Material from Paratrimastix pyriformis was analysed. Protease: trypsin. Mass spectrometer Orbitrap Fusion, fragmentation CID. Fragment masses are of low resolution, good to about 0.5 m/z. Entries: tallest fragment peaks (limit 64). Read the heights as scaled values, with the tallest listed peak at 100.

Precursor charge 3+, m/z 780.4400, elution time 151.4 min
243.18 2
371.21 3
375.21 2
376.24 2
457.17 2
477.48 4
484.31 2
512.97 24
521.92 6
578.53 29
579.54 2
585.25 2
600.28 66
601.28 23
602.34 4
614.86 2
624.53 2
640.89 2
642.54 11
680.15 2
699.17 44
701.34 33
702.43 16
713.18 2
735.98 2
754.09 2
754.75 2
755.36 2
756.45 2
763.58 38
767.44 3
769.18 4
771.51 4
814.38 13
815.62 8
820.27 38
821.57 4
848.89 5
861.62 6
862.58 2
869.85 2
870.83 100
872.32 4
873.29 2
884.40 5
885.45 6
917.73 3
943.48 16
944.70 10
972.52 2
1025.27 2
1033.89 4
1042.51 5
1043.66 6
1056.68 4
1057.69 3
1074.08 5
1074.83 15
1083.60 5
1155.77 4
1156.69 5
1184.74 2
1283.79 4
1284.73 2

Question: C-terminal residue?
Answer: Arginine (R)

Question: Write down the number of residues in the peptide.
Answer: 19 residues long.

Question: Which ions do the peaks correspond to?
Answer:
- y3, 375.21
- y5, 600.28
- y6, 701.34
- y7, 814.38
- y8, 943.48
- y9, 1056.68
- y10, 1184.74
- b6, 884.40
- b8, 1042.51
- b9++, 578.53
- b10, 1283.79
- b10++, 642.54
- b11++, 699.17
- b12++, 763.58
- b13++, 820.27
- b14++, 870.83
- b14-H2O++, 861.62
- b18-H2O++, 1074.08
- y5 13C, 601.28
- y6 13C, 702.43
- y9 13C, 1057.69
- b10 13C, 1284.73

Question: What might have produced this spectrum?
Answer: [TMT6plex]-LDPDTLSALQLEITPQTVR (99%)

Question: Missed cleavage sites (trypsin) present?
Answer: None were missed.